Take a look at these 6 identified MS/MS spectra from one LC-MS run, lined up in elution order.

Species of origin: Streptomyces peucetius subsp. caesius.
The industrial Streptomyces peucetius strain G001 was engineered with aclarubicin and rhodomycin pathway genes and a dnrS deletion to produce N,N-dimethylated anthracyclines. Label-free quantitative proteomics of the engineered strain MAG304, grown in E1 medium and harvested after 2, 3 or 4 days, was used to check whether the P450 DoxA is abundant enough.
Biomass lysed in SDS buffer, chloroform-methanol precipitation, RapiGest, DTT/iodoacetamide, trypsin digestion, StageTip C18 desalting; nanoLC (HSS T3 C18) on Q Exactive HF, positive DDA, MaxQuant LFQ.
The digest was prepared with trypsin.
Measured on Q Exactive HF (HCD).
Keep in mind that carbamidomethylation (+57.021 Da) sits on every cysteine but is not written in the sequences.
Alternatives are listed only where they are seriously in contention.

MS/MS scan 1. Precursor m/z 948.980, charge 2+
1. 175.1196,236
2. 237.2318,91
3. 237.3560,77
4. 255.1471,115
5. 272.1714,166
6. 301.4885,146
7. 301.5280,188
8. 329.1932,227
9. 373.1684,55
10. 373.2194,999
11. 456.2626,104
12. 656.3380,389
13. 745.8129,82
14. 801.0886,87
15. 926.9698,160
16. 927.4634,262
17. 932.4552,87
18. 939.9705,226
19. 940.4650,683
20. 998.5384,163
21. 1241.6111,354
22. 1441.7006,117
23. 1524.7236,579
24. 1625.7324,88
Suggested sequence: RAVELGGSVENEPADTPR
Estimated confidence: probable
Fragment ions: 175.1196 -> y1, 272.1714 -> y2, 373.2194 -> y3, 656.3380 -> y6, 1441.7006 -> y14, 456.2626 -> b4, 998.5384 -> b10, 1241.6111 -> b12, 1524.7236 -> b15, 255.1471 -> y2-NH3, 939.9705 -> p-H2O^2+, 940.4650 -> p-NH3^2+

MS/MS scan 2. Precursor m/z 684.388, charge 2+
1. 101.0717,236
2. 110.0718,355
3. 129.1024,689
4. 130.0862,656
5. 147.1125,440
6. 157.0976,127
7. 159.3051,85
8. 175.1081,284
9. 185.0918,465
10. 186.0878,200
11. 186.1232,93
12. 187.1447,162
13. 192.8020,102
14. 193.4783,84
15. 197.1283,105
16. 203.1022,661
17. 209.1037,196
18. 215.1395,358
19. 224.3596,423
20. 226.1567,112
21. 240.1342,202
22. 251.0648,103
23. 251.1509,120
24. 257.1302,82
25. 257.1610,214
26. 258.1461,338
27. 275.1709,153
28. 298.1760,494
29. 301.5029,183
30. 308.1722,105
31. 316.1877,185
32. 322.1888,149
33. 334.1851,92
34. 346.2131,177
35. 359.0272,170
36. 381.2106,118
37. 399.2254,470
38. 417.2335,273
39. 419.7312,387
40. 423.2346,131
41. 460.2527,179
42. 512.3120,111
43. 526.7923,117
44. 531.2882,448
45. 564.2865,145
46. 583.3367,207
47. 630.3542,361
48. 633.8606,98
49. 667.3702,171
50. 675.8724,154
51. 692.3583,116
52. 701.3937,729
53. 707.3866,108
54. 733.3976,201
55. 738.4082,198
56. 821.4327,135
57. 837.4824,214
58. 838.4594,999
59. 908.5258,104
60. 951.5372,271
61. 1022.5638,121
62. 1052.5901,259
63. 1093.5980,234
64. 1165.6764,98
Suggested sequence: TTLTLHAVANAQK
Estimated confidence: secure
Fragment ions: 147.1125 -> y1, 275.1709 -> y2, 346.2131 -> y3, 460.2527 -> y4, 531.2882 -> y5, 630.3542 -> y6, 701.3937 -> y7, 838.4594 -> y8, 419.7312 -> y8^2+, 951.5372 -> y9, 1052.5901 -> y10, 526.7923 -> y10^2+, 1165.6764 -> y11, 583.3367 -> y11^2+, 633.8606 -> y12^2+, 203.1022 -> b2, 316.1877 -> b3, 417.2335 -> b4, 667.3702 -> b6, 738.4082 -> b7, 837.4824 -> b8, 908.5258 -> b9, 1022.5638 -> b10, 1093.5980 -> b11, 129.1024 -> y1-H2O, 130.0862 -> y1-NH3, 257.1610 -> y2-H2O, 258.1461 -> y2-NH3, 821.4327 -> y8-NH3, 185.0918 -> b2-H2O, 298.1760 -> b3-H2O, 399.2254 -> b4-H2O, 512.3120 -> b5-H2O, 175.1081 -> a2, 675.8724 -> p-NH3^2+, 186.0878 -> int AN, 187.1447 -> int TL-CO, 197.1283 -> int TL-H2O, 209.1037 -> int HA, 215.1395 -> int TL, 251.1509 -> int LH, 308.1722 -> int HAV, 322.1888 -> int LHA, 423.2346 -> int TLHA, 101.0717 -> Q immonium, 110.0718 -> H immonium

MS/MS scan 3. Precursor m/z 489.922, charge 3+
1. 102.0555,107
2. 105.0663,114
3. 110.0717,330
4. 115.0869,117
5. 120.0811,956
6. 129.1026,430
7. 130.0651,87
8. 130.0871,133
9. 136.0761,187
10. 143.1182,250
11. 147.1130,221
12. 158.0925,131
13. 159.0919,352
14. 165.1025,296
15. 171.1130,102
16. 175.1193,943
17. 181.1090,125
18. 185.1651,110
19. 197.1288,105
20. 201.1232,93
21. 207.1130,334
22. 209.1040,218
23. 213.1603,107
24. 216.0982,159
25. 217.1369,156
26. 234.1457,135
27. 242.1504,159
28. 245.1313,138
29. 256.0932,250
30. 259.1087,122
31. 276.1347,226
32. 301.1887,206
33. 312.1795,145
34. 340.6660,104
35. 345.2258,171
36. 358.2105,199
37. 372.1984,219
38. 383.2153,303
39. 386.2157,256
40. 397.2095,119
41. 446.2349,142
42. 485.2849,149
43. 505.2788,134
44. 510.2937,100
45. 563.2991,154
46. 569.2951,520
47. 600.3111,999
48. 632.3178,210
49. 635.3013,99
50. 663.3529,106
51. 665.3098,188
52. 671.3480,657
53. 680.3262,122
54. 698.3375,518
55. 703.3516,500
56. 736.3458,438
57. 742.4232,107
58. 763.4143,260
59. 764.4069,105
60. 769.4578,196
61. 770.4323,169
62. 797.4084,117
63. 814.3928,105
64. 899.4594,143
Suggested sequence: RGTGIDAVEWAHR
Estimated confidence: secure
Fragment ions: 175.1193 -> y1, 312.1795 -> y2, 383.2153 -> y3, 569.2951 -> y4, 698.3375 -> y5, 797.4084 -> y6, 158.0925 -> b3^2+, 372.1984 -> b4, 485.2849 -> b5, 600.3111 -> b6, 671.3480 -> b7, 899.4594 -> b9, 680.3262 -> y5-H2O, 340.6660 -> y5-H2O^2+, 216.0982 -> int GTG, 102.0555 -> E immonium, 110.0717 -> H immonium, 159.0919 -> W immonium

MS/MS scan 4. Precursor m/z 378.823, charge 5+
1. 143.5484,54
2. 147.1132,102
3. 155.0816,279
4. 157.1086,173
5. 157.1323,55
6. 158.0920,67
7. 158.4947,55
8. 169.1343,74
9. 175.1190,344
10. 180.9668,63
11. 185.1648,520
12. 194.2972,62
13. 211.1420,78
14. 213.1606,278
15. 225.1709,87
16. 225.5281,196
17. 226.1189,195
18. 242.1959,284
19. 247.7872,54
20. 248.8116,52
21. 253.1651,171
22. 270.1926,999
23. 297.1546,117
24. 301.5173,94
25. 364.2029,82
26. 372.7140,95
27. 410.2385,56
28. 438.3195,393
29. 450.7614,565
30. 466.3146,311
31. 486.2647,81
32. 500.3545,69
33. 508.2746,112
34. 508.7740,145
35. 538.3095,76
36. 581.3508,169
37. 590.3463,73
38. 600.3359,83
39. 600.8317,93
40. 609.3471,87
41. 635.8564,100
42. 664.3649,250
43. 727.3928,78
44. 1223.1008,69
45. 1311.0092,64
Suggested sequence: RLPVPGAALDGVHYLRR
Estimated confidence: secure
Fragment ions: 175.1190 -> y1, 372.7140 -> y5^2+, 248.8116 -> y5^3+, 450.7614 -> y7^2+, 508.2746 -> y8^2+, 600.3359 -> y10^2+, 635.8564 -> y11^2+, 664.3649 -> y12^2+, 270.1926 -> b2, 466.3146 -> b4, 157.1086 -> y1-H2O, 158.0920 -> y1-NH3, 590.3463 -> y4-NH3, 727.3928 -> y5-NH3, 364.2029 -> y5-NH3^2+, 253.1651 -> b2-NH3, 242.1959 -> a2, 438.3195 -> a4, 155.0816 -> int PG, 211.1420 -> int LP, 226.1189 -> int PGA, 297.1546 -> int PGAA, 410.2385 -> int PGAAL

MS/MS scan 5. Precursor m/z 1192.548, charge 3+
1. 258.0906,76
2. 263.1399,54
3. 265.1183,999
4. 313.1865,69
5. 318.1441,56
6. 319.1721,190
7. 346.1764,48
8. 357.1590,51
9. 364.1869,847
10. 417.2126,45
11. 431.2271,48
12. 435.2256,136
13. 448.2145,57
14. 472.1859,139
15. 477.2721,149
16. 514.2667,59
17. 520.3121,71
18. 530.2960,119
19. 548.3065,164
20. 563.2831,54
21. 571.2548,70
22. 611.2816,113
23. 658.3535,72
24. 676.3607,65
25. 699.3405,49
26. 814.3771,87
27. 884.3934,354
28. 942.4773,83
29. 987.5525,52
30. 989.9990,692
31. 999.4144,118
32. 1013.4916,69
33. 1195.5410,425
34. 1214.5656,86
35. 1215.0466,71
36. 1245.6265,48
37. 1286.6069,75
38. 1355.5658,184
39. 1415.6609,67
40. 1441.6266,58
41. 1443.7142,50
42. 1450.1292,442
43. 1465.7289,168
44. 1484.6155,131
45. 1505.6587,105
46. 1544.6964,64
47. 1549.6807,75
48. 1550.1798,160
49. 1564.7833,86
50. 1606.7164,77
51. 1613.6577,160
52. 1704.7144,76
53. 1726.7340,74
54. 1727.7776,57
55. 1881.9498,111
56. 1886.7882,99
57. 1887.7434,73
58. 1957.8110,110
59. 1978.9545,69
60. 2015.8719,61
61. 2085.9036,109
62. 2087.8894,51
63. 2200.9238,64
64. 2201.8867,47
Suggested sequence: TYVIAEPCVDVKDKACIEECPVDCIYEGSR
Estimated confidence: secure
Fragment ions: 319.1721 -> y3, 448.2145 -> y4, 611.2816 -> y5, 884.3934 -> y7, 999.4144 -> y8, 1195.5410 -> y10, 1355.5658 -> y11, 1484.6155 -> y12, 1613.6577 -> y13, 1726.7340 -> y14, 1886.7882 -> y15, 1957.8110 -> y16, 2085.9036 -> y17, 2200.9238 -> y18, 1450.1292 -> y24^2+, 1550.1798 -> y26^2+, 1606.7164 -> y27^2+, 265.1183 -> b2, 364.1869 -> b3, 477.2721 -> b4, 548.3065 -> b5, 1441.6266 -> y24-NH3^2+, 1505.6587 -> y25-H2O^2+, 346.1764 -> b3-H2O, 530.2960 -> b5-H2O, 520.3121 -> a5, 258.0906 -> int PC, 263.1399 -> int YV, 357.1590 -> int PCV, 472.1859 -> int PCVD, 571.2548 -> int PCVDV

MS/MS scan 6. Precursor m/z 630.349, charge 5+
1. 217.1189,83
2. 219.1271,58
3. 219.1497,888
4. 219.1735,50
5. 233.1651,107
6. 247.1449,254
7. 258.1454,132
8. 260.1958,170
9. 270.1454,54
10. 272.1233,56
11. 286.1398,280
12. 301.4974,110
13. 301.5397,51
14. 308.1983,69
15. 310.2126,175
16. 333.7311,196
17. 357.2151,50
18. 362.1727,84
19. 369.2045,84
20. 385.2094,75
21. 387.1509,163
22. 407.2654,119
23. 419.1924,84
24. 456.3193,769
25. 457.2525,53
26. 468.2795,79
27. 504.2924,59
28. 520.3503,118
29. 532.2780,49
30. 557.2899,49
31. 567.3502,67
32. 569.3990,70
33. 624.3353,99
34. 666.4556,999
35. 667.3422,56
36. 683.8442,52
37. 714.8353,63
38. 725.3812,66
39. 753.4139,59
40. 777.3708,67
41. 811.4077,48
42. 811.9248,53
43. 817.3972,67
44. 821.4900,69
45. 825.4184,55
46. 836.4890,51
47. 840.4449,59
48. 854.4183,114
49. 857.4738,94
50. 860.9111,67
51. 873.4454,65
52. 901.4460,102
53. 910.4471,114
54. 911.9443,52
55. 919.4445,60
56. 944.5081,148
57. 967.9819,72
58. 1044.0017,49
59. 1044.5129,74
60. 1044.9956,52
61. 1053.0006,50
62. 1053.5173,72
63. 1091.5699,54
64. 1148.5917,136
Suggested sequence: FVDGIVGDDVKDADGRLHTGITSIPLPVLK
Estimated confidence: probable
Fragment ions: 260.1958 -> y2, 456.3193 -> y4, 569.3990 -> y5, 666.4556 -> y6, 333.7311 -> y6^2+, 247.1449 -> b2, 362.1727 -> b3, 419.1924 -> b4, 532.2780 -> b5, 714.8353 -> b14-H2O^2+, 219.1497 -> a2, 272.1233 -> int VDG, 286.1398 -> int DGI, 308.1983 -> int PLP, 310.2126 -> int LPV, 385.2094 -> int VDGI, 387.1509 -> int VGDD, 407.2654 -> int PLPV, 520.3503 -> int PLPVL